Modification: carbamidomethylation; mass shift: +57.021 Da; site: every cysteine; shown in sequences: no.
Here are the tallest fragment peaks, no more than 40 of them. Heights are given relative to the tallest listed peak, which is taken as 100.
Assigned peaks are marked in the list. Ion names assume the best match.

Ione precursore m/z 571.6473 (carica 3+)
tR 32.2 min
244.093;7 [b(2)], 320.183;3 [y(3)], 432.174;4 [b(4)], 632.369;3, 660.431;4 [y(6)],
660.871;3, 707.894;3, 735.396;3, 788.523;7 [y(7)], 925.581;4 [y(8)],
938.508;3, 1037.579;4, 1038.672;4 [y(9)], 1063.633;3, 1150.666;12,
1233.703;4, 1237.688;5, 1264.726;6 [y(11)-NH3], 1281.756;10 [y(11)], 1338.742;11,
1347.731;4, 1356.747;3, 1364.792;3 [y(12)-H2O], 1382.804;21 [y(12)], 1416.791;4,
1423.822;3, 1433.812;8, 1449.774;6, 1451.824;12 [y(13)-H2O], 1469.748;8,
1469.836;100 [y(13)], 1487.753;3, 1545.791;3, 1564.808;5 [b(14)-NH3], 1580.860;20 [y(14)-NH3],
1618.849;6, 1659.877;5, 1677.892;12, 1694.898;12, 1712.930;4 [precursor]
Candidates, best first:
* DQSTQDLHKKVISTL - confident, 99%
Modifications: none
Elemental formula: C73H125N21O26
Cleavages seen: 8 of 14
Observed mass: 1711.920 Da
Residues whose order the peaks leave open: D1-Q2, Q5-D6, K10-I12, S13-L15

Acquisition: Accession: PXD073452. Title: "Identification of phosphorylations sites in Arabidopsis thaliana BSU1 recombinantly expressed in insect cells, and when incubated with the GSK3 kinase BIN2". Origin (species): Arabidopsis thaliana. Digestion of the proteins employed chymotrypsin.